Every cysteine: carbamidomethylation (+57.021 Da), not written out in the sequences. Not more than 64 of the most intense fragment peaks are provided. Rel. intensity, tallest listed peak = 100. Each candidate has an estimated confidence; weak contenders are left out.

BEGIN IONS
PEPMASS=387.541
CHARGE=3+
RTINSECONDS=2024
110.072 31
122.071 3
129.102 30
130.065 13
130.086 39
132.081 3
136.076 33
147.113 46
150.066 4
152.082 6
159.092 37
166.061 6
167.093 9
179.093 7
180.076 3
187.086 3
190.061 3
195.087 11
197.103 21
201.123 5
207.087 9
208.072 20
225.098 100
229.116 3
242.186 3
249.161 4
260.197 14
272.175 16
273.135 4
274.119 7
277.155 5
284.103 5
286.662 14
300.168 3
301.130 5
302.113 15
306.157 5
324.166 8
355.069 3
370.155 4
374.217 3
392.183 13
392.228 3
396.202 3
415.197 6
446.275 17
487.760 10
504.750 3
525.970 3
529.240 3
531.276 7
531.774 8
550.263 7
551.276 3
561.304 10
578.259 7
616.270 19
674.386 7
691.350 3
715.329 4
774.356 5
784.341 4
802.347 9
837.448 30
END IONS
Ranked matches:
  VSHYLDWIK: very strong
Elemental formula: C56H81N13O14 | Calculated monoisotopic mass: 1159.6026 Da | Intensity explained: 49% | Bond coverage: 8 of 8 | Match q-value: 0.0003 | Protein: trypsin (habp2, A0A1S3N3C0) | Position in protein: 609-617 | Organism: Salmo salar | Measured neutral mass: 1159.601 Da
Ion assignments: imm(H) (110.072), y1-18 (129.102), y1-17 (130.086), imm(Y) (136.076), y1 (147.113), imm(W) (159.092), y2-18 (242.186), y2 (260.197), b3-18 (306.157), b3 (324.166), int. YLD (392.183), int. LDW (415.197), y3 (446.275), y7^2 (487.760), int. HYLD (529.240), y8^2 (531.276), y8^2 isotope (531.774), y4 (561.304), int. YLDW (578.259), y5 (674.386), y6 (837.448)

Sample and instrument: Organism(s): Salmo salar. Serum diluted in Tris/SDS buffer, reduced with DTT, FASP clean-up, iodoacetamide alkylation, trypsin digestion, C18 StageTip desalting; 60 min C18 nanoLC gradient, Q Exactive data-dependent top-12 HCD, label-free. Recorded for this sample: material: blood serum. Protein cleavage by trypsin. Note that the data were acquired on Q Exactive with HCD fragmentation.